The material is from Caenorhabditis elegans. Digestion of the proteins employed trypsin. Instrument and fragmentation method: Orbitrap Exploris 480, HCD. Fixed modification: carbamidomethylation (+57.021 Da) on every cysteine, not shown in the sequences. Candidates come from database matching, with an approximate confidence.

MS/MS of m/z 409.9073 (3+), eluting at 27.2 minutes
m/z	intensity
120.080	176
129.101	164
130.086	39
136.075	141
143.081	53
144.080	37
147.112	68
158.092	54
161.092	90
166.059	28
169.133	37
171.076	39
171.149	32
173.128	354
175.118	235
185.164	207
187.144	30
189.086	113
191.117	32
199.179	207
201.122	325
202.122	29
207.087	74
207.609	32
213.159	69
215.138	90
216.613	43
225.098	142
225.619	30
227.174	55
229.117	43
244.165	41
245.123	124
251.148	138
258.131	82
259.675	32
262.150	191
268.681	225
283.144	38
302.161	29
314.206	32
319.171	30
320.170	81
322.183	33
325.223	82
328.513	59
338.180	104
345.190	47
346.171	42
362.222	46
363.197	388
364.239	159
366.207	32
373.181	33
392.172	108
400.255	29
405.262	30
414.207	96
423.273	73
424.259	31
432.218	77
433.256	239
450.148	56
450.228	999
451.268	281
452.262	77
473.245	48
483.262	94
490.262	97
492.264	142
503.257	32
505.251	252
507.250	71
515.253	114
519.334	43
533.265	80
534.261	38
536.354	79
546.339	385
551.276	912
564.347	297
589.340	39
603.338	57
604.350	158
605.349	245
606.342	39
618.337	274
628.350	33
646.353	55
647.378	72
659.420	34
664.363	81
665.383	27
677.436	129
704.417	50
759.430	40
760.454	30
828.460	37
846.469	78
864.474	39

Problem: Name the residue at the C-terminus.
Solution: R, arginine.

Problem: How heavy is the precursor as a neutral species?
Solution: It comes to 1226.700 Da, via (m/z − 1.00728) × 3.

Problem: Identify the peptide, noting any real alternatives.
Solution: ILHSILTSTSR (99%)

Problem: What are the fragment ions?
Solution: y(1) 175.118 | y(2) 262.150 | y(3) 363.197 | y(4) 450.228 | y(4)^2 225.619 | y(5) 551.276 | y(6) 664.363 | y(8) 864.474 | b(2) 227.174 | b(3) 364.239 | b(4) 451.268 | b(5) 564.347 | b(6) 677.436 | b(8)^2 433.256 | y(1)-NH3 158.092 | y(2)-NH3 245.123 | y(3)-H2O 345.190 | y(3)-NH3 346.171 | y(4)-H2O 432.218 | y(4)-H2O^2 216.613 | y(5)-H2O 533.265 | y(6)-H2O 646.353 | y(7)-H2O 759.430 | y(8)-H2O 846.469 | y(9)-H2O^2 492.264 | b(5)-H2O 546.339 | b(6)-H2O 659.420 | b(8)-H2O^2 424.259 | a(2) 199.179 | a(4) 423.273 | a(5) 536.354 | internal TS-CO 161.092 | internal TS-H2O 171.076 | internal SI-CO 173.128 | internal LT-CO 187.144 | internal TS 189.086 | internal SI 201.122 | internal HS-H2O 207.087 | internal LT 215.138 | internal HS 225.098 | internal LH 251.148 | internal SIL 314.206 | internal LHS-H2O 320.170 | internal LHS 338.180

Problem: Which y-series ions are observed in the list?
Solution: y1, y2, y3, y4, y5, y6 and y8.

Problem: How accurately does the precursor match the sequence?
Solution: Using the theoretical m/z of 409.9067, one obtains an error of +1.5 ppm.

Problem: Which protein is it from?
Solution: Mediator of RNA polymerase II transcription subunit 18 (mdt-18, Q966M5), residues 154 to 164.

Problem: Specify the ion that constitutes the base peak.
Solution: The ion observed at m/z 450.228 is y(4). It represents the last 4 residues (STSR), charge 1+.